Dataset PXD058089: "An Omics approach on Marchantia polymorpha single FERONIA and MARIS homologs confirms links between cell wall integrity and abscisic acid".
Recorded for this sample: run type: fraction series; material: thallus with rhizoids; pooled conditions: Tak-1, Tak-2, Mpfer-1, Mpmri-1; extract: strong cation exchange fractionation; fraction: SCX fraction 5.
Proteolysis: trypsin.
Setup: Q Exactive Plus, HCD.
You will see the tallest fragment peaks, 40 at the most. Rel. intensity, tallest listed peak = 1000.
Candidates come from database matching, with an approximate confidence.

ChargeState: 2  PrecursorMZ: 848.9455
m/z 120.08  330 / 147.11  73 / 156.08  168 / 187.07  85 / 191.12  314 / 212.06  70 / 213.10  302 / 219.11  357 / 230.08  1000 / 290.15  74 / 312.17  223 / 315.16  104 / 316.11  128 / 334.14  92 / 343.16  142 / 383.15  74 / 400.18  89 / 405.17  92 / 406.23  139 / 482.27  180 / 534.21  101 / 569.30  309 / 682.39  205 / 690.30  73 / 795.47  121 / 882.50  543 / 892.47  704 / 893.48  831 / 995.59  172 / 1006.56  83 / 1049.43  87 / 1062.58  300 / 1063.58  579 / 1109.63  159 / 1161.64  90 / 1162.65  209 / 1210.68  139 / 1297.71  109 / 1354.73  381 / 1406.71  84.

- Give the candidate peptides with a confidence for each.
  DNIGSTNISLLSGIVGH
Estimated confidence: 99%
Also possible: none

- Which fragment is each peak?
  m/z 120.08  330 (unassigned) / 147.11  73 (unassigned) / 156.08  168 (y1) / 187.07  85 (unassigned) / 191.12  314 (unassigned) / 212.06  70 (b2-H2O) / 213.10  302 (y2) / 219.11  357 (unassigned) / 230.08  1000 (b2) / 290.15  74 (unassigned) / 312.17  223 (y3) / 315.16  104 (a3) / 316.11  128 (unassigned) / 334.14  92 (unassigned) / 343.16  142 (b3) / 383.15  74 (b4-NH3) / 400.18  89 (b4) / 405.17  92 (unassigned) / 406.23  139 (unassigned) / 482.27  180 (y5) / 534.21  101 (unassigned) / 569.30  309 (y6) / 682.39  205 (y7) / 690.30  73 (unassigned) / 795.47  121 (y8) / 882.50  543 (y9) / 892.47  704 (unassigned) / 893.48  831 (unassigned) / 995.59  172 (y10) / 1006.56  83 (unassigned) / 1049.43  87 (unassigned) / 1062.58  300 (unassigned) / 1063.58  579 (unassigned) / 1109.63  159 (y11) / 1161.64  90 (unassigned) / 1162.65  209 (unassigned) / 1210.68  139 (y12) / 1297.71  109 (y13) / 1354.73  381 (y14) / 1406.71  84 (unassigned).

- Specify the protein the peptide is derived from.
  Uncharacterized protein (AXG93_3856s1250, A0A176VXW9), residues 478 to 494; it is shared, with other genes numbering 1.